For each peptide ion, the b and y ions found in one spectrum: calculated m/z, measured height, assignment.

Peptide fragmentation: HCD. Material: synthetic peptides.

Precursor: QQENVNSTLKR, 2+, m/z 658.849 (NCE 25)
175.119	43	y1
257.124	43	b2
466.270	14	y8++
530.791	29	y9++
594.820	29	y10++
604.378	29	y5
718.421	100	y6
817.489	29	y7
931.532	43	y8
1060.575	86	y9

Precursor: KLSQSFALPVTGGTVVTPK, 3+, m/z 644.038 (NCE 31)
147.113	8	y1
242.186	2	b2
244.166	32	y2
345.213	20	y3
381.711	6	b7++
430.248	3	y9++
438.253	4	b8++
444.282	10	y4
457.277	3	b4
486.779	10	b9++
528.308	37	y11++
543.350	6	y5
544.309	6	b5
584.850	2	y12++
586.837	2	b11++
643.859	15	b13++
691.377	9	b6
694.383	2	b14++
701.419	20	y7
758.441	49	y8
762.414	55	b7
859.488	93	y9
875.499	100	b8
958.557	17	y10
972.551	2	b9
1055.609	31	y11
1071.620	10	b10

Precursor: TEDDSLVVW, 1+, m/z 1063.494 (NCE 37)
205.097	21	y1
231.098	100	b2
346.124	80	b3
461.151	38	b4
548.183	35	b5
661.268	19	b6

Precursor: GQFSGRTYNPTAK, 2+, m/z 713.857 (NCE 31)
147.113	33	y1
186.087	45	b2
218.150	45	y2
319.198	4	y3
333.156	7	b3
416.250	50	y4
420.188	4	b4
506.236	9	b9++
530.293	4	y5
547.783	4	y10++
554.762	6	b10++
605.286	8	b11++
621.317	15	y11++
633.310	7	b6
640.805	6	b12++
685.347	3	y12++
693.357	2	y6
734.358	4	b7
794.404	5	y7
897.421	13	b8
1011.464	100	b9
1094.559	10	y10
1108.517	3	b10
1209.565	23	b11
1241.627	14	y11
1280.602	27	b12

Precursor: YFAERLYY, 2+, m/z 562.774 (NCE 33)
182.081	12	y1
311.139	11	b2
334.164	1	b5++
345.145	4	y2
614.330	6	y4
667.320	8	b5
743.372	14	y5
780.404	10	b6
814.409	100	y6
943.467	5	b7
961.478	32	y7

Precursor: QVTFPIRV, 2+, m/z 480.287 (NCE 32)
228.134	7	b2
242.666	11	y4++
274.187	4	y2
316.200	2	y5++
329.182	2	b3
387.271	5	y3
421.748	16	b7++
484.324	100	y4
631.393	25	y5
732.440	89	y6
831.509	6	y7

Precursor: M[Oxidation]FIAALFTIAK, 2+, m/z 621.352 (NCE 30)
147.113	5	y1
218.150	10	y2
295.111	51	b2
331.234	7	y3
408.195	59	b3
432.282	11	y4
479.232	5	b4
550.269	3	b5
579.350	13	y5
663.353	1	b6
692.434	17	y6
763.471	32	y7
834.508	100	y8
947.592	61	y9
1094.661	8	y10

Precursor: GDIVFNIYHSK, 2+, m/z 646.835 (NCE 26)
147.113	2	y1
173.056	2	b2
234.145	11	y2
286.140	68	b3
371.204	14	y3
385.208	23	b4
454.735	7	y7++
504.269	26	y8++
532.277	5	b5
534.267	19	y4
560.811	18	y9++
618.325	3	y10++
646.320	3	b6
647.351	56	y5
759.404	4	b7
761.394	38	y6
908.462	100	y7
922.467	2	b8
1007.531	37	y8
1059.526	4	b9
1120.615	2	y9
1146.558	2	b10

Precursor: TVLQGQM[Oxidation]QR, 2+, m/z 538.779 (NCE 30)
175.119	5	y1
201.123	74	b2
303.178	5	y2
314.207	12	b3
382.179	15	y6++
438.721	45	y7++
442.266	5	b4
450.213	8	y3
488.256	2	y8++
578.271	9	y4
635.293	100	y5
763.352	57	y6
876.436	72	y7

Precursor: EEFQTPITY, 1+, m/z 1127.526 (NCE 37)
182.081	29	y1
259.092	100	b2
283.129	95	y2
396.213	5	y3
406.161	16	b3
493.266	21	y4
534.219	4	b4
594.313	3	y5
635.267	2	b5

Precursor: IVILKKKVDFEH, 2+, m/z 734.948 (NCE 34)
156.077	100	y1
213.160	47	b2
285.119	10	y2
326.244	23	b3
432.188	7	y3
572.330	14	y9++
628.872	16	y10++
646.283	7	y5
678.406	10	y11++
774.378	12	y6
902.473	15	y7
1030.568	15	y8
1143.652	6	y9
1256.736	10	y10
1313.819	8	b11